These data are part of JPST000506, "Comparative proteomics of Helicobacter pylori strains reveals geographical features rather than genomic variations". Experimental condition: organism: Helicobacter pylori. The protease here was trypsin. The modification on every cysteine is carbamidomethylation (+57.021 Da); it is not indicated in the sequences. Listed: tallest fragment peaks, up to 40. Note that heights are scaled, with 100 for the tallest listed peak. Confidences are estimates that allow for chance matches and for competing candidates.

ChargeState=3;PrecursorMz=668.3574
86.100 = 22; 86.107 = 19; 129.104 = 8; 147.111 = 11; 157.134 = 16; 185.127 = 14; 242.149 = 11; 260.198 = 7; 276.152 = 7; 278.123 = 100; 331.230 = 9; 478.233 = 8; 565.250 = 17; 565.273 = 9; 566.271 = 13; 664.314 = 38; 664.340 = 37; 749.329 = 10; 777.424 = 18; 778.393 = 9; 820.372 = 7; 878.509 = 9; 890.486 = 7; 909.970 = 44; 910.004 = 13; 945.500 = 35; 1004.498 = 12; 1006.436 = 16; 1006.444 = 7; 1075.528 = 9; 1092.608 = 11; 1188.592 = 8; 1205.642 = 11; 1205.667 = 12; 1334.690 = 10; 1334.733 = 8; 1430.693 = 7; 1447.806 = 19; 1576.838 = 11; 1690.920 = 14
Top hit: IAGANEIEIVDRVYEALK (0.99)
PTMs: none
Theoretical neutral mass: 2002.0735 Da
Mass error: -11.5 ppm
Share of listed intensity explained: 35%
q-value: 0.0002
Order taken from the database: V10-D11, R12-E15
Peaks accounted for:
147.111  y1
157.134  a2
185.127  b2
242.149  b3
260.198  y2
331.230  y3
878.509  y7
909.970  y16(2+)
945.500  y17(2+)
1092.608  y9
1205.667  y10
1334.733  y11
1447.806  y12
1576.838  y13
1690.920  y14